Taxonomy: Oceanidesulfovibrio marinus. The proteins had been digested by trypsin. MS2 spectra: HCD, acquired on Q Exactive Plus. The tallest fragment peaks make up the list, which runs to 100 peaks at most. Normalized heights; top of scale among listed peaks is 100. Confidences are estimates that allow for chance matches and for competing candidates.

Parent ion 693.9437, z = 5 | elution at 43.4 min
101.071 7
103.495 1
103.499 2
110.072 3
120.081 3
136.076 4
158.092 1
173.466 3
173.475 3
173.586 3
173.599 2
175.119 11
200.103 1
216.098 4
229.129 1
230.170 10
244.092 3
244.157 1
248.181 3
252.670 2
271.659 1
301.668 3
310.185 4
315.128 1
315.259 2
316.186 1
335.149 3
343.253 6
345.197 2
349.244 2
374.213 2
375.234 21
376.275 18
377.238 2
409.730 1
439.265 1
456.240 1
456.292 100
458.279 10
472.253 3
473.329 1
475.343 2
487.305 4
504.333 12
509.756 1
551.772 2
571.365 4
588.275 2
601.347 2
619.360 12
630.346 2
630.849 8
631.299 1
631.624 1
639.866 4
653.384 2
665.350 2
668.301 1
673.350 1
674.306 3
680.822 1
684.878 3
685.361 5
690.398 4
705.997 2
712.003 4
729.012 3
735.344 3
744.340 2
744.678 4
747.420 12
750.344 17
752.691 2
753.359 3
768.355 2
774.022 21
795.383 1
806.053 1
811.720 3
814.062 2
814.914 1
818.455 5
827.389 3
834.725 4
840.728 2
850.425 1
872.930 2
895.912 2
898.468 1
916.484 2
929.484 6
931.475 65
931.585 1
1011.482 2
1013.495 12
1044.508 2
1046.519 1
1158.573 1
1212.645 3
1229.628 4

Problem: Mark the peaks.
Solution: 376.275 [y1+], 504.333 [y2+], 252.670 [y2++], 619.360 [y3+], 310.185 [y3++], 690.398 [y4+], 747.420 [y5+], 374.213 [y5++], 818.455 [y6+], 409.730 [y6++], 551.772 [b7++], 827.389 [b11++], 895.912 [b12++], 674.306 [b14+++], 712.003 [b15+++], 750.344 [b16+++], 774.022 [b17+++], 811.720 [b18+++], 840.728 [b19+++], 487.305 [y2-NH3+], 244.157 [y2-NH3++], 601.347 [y3-H2O+], 301.668 [y3-NH3++], 929.484 [y7-NH3+], 200.103 [int(AGA)], 244.092 [int(GAD)], 315.128 [int(ADQ)], 101.071 [imm. Q], 110.072 [imm. H], 136.076 [imm. Y], 230.170 [tag ion]

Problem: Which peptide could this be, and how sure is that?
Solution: (+229.16)-M(+15.99)EPLRDDMWAYHTELDALSQAGADQK(+229.16)
Estimated confidence: very likely
Lower-ranked matches: n/a
Likely interfering peptide: (+229.16)-IDIMNDPLAR/2 at m/z 693.88, with 175.119 [y1+], 456.292 [y4+], 458.279 [b2+], 571.365 [b3+], 685.361 [y6+], 931.475 [b6+], 1044.508 [y9+], 1212.645 [b9+]